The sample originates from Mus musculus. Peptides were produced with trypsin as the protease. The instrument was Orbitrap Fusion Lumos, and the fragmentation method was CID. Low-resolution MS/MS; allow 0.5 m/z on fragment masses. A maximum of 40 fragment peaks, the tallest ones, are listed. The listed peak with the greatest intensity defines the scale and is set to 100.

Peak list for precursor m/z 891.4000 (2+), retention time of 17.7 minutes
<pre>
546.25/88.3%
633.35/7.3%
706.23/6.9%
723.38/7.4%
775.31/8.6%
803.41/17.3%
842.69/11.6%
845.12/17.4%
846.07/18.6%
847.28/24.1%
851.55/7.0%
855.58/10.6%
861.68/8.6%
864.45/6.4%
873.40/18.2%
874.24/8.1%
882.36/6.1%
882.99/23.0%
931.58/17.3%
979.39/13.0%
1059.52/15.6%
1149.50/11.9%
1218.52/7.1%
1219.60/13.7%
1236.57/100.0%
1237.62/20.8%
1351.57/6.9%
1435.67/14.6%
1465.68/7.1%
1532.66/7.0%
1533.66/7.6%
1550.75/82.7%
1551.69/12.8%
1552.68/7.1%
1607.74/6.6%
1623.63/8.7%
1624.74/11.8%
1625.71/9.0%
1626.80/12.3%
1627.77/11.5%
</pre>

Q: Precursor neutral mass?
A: In daltons, 1780.785, from (m/z − 1.00728) × 2.

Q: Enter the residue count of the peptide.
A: 14 residues.

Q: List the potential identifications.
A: [TMT6plex]-SNDSGIQQC[Carbamidomethyl]SEDGR (firm, 99%)

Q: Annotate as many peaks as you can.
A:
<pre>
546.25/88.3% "b3"
633.35/7.3% "b4"
706.23/6.9% "y6-NH3"
723.38/7.4% "y6"
775.31/8.6% "n/a"
803.41/17.3% "b6"
842.69/11.6% "n/a"
845.12/17.4% "n/a"
846.07/18.6% "n/a"
847.28/24.1% "n/a"
851.55/7.0% "y7"
855.58/10.6% "n/a"
861.68/8.6% "n/a"
864.45/6.4% "n/a"
873.40/18.2% "n/a"
874.24/8.1% "n/a"
882.36/6.1% "precursor-H2O++"
882.99/23.0% "n/a"
931.58/17.3% "b7"
979.39/13.0% "y8"
1059.52/15.6% "b8"
1149.50/11.9% "y10"
1218.52/7.1% "y11-H2O"
1219.60/13.7% "b9"
1236.57/100.0% "y11"
1237.62/20.8% "y11 M+1"
1351.57/6.9% "y12"
1435.67/14.6% "b11"
1465.68/7.1% "y13"
1532.66/7.0% "b12-H2O"
1533.66/7.6% "b12-NH3"
1550.75/82.7% "b12"
1551.69/12.8% "b12 M+1"
1552.68/7.1% "n/a"
1607.74/6.6% "b13"
1623.63/8.7% "n/a"
1624.74/11.8% "n/a"
1625.71/9.0% "n/a"
1626.80/12.3% "n/a"
1627.77/11.5% "n/a"
</pre>

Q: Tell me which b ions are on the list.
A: b3, b4, b6, b7, b8, b9, b11, b12 and b13.

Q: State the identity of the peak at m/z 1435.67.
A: The annotation at m/z 1435.67 is b11, which stands for the first 11 residues (SNDSGIQQCSE), charge 1+.

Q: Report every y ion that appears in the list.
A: y6, y7, y8, y10, y11, y12 and y13.